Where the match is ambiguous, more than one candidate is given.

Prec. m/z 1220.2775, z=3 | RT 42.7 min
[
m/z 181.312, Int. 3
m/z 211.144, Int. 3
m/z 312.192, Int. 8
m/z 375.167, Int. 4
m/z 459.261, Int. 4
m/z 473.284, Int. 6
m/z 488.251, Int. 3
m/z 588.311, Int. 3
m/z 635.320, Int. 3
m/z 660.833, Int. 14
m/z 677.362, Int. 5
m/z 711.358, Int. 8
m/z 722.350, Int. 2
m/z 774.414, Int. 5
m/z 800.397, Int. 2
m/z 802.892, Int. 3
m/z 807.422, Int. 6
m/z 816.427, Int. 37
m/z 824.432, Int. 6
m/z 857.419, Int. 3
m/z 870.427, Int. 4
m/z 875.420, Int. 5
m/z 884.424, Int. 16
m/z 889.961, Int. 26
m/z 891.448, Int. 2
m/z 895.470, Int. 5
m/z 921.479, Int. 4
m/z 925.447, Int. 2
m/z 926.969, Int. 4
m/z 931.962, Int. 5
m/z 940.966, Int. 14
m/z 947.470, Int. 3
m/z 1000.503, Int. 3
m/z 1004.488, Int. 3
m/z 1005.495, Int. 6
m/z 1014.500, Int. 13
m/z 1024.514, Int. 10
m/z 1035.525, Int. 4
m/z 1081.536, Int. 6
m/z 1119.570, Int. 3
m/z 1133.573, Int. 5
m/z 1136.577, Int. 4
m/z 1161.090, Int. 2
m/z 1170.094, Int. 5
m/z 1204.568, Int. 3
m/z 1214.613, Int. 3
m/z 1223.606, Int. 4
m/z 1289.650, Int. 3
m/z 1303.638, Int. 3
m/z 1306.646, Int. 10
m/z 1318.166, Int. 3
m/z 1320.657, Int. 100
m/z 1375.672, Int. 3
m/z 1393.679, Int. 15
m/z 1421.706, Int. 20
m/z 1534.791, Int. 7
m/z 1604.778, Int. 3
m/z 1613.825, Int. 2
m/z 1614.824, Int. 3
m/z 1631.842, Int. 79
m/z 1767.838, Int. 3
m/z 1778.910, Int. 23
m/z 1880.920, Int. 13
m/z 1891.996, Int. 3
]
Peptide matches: {"VKGGTAYFAEGPGASPNYIFPLTPSTNFSVDNLAR": "99%"}
Chemical formula: C167H248N42O51
Theoretical neutral mass: 3657.8104 Da
Precursor mass error: +0.1 ppm
Share of listed intensity explained: 94%
Protein's organism: Ferrimicrobium acidiphilum
Neutral mass: 3657.811 Da
Identified fragments: 1320.66: y12, 1631.84: y15, 816.43: y15++, 889.96: y16++, 1778.91: y16, 1421.71: y13, 884.42: b18++, 1393.68: b15, 940.97: b19++, 660.83: y12++, 1880.92: b19, 1014.50: b20++, 1024.51: b10, 1306.65: b14, 711.36: y13++, 312.19: internal-PLT, 1534.79: y14, 1081.54: b11, 1005.50: b20-H2O++, 807.42: y15-H2O++, 824.43: b8, 473.28: y4, 1170.09: b23++, 1133.57: y20++, 677.36: b7, 895.47: b9, 774.41: y7, 875.42: b18-H2O++, 931.96: b19-H2O++, 1035.53: y9, 459.26: internal-FPLT, 1223.61: y11, 1136.58: y10, 921.48: y8, 375.17: internal-PNY, 1289.65: y24++, 211.14: b2-NH3, 1318.17: y25++, 635.32: internal-PNYIF, 1892.00: y17, 1375.67: b15-H2O, 1767.84: b18, 1614.82: y15-NH3, 1119.57: b22++, 488.25: internal-PNYI, 1214.61: p-NH3+++, 802.89: b17++, 588.31: y5, 1303.64: y12-NH3, 1604.78: b17, 1161.09: b23-H2O++, 1613.83: y15-H2O

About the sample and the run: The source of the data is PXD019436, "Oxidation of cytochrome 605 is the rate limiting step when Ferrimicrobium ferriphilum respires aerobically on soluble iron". The specimen is from Ferrimicrobium acidiphilum DSM 19497. The sample: run type: fraction series; strain: DSM 19497; material: cells; fraction: basic reverse phase fraction 04. For digestion, trypsin was used. MS2 spectra: HCD, acquired on Orbitrap Fusion.